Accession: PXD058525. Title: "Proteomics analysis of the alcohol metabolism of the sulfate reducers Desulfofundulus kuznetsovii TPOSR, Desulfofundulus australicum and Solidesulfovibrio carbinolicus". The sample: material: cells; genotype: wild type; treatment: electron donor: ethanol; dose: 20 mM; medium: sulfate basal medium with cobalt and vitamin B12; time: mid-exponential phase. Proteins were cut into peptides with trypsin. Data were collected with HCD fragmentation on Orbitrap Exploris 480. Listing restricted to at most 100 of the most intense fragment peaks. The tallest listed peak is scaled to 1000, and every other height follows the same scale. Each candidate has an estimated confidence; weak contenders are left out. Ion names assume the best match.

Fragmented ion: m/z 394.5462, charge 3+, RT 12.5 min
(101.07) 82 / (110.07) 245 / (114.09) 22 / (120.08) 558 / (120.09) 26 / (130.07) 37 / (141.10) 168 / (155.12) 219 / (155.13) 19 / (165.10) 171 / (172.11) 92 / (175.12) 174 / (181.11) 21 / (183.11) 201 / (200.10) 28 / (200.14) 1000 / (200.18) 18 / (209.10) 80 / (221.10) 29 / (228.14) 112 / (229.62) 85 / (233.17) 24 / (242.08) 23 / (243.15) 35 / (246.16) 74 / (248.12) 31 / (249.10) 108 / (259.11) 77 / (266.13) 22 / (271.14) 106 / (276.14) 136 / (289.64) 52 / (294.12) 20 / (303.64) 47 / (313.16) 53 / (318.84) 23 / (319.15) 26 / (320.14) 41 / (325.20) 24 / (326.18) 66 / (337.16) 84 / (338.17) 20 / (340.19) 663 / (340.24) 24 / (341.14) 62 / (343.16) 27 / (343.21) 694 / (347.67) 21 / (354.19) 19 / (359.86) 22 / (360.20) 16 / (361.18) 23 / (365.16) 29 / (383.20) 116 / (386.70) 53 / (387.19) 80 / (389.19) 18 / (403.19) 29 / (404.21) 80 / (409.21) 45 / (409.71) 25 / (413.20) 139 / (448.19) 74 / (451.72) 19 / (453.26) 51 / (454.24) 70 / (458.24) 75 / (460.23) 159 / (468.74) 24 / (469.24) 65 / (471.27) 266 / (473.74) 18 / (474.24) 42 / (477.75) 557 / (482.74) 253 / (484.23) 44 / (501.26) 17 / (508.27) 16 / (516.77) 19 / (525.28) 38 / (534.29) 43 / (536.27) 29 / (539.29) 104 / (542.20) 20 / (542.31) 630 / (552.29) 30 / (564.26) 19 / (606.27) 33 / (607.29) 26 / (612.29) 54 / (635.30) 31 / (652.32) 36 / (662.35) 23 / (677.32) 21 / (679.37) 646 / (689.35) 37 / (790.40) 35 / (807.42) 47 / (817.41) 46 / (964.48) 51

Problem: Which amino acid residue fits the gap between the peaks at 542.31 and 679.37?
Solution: The difference is 137.06, which corresponds to histidine (H), residue mass 137.06.

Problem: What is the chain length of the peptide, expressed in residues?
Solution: 10 residues long.

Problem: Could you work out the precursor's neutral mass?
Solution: In daltons, 1180.617, from (m/z − 1.00728) × 3.

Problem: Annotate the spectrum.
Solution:
- imm(Q), 101.07
- imm(H), 110.07
- imm(F), 120.08
- y3^2, 172.11
- y1, 175.12
- internal HA-CO, 181.11
- internal AQ, 200.10
- a2, 200.14
- internal HA, 209.10
- b2, 228.14
- y2, 246.16
- internal QH, 266.13
- internal FQ, 276.14
- y8^3, 318.84
- y3-H2O, 325.20
- y3-NH3, 326.18
- internal QHA, 337.16
- y6^2, 340.19
- y3, 343.21
- b6-NH3^2, 347.67
- y7^2, 404.21
- internal FQH, 413.20
- y4-H2O, 453.26
- y4-NH3, 454.24
- b8-NH3^2, 460.23
- b8^2, 468.74
- y8-NH3^2, 469.24
- y4, 471.27
- y8^2, 477.75
- internal FQHA, 484.23
- y5-NH3, 525.28
- y9^2, 534.29
- y5, 542.31
- y6-NH3, 662.35
- y6, 679.37
- y7-NH3, 790.40
- y7, 807.42

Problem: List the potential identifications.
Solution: NIFQHAQPAR
Match confidence: 99%
Competing matches: -